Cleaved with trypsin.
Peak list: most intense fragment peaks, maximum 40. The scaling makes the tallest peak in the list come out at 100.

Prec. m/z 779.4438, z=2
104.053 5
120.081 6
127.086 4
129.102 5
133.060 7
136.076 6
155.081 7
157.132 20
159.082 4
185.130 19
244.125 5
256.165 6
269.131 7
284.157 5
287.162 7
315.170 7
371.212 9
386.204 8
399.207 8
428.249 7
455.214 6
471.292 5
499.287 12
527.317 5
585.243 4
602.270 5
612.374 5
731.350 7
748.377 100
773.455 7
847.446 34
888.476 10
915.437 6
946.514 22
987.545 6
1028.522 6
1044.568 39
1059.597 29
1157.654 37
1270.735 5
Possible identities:
* AIASGVLVVPGNWFK 0.90
Mods: none
Molecular formula: C75H116N18O18
Calculated monoisotopic mass: 1556.8715 Da
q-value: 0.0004
Residues the ladder does not order: A1-I2, S4-V6, P10-K15
Labelled peaks: {"120.08": "imm. F", "127.09": "internal-PG-CO", "129.10": "y1-H2O", "155.08": "internal-PG", "157.13": "a2", "185.13": "b2", "256.17": "b3", "471.29": "a6", "499.29": "b6", "602.27": "internal-PGNWF", "612.37": "b7", "731.35": "y6-NH3", "748.38": "y6", "847.45": "y7", "946.51": "y8", "1059.60": "y9"}